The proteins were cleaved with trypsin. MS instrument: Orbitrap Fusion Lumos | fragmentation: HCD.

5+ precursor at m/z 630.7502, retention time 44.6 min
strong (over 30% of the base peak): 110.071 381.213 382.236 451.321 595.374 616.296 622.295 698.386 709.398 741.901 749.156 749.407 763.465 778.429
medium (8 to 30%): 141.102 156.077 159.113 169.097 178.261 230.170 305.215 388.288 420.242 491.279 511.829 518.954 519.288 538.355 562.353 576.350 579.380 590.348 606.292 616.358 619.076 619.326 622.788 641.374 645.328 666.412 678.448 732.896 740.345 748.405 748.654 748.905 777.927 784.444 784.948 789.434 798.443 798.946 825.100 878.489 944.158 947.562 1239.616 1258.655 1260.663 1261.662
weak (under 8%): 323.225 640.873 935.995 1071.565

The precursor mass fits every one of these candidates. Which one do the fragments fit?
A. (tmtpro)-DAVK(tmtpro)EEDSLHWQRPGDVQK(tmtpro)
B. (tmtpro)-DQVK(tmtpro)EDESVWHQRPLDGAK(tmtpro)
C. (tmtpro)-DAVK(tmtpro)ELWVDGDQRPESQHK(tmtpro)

Answer: A
Matching the b and y ions to the spectrum gives 16 for A, 4 for B and 6 for C.

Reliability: very strong
Annotation:
- y(1), 451.321
- y(2), 579.380
- y(3), 678.448
- y(8)²⁺, 616.358
- y(9)²⁺, 709.398
- y(10)²⁺, 777.927
- y(10)³⁺, 518.954
- b(1), 420.242
- b(2), 491.279
- b(3), 590.348
- b(4)²⁺, 511.829
- b(5)²⁺, 576.350
- b(6)²⁺, 640.873
- b(7)²⁺, 698.386
- b(8)²⁺, 741.901
- b(9)²⁺, 798.443
- b(8)-H2O²⁺, 732.896
- b(9)-H2O²⁺, 789.434
- a(3), 562.353
- imm H, 110.071
- whole tag, 305.215
- y(10)³⁺ isotope, 519.288
- b(6)²⁺ isotope, 641.374
- y(10)²⁺ isotope, 778.429
- b(9)²⁺ isotope, 798.946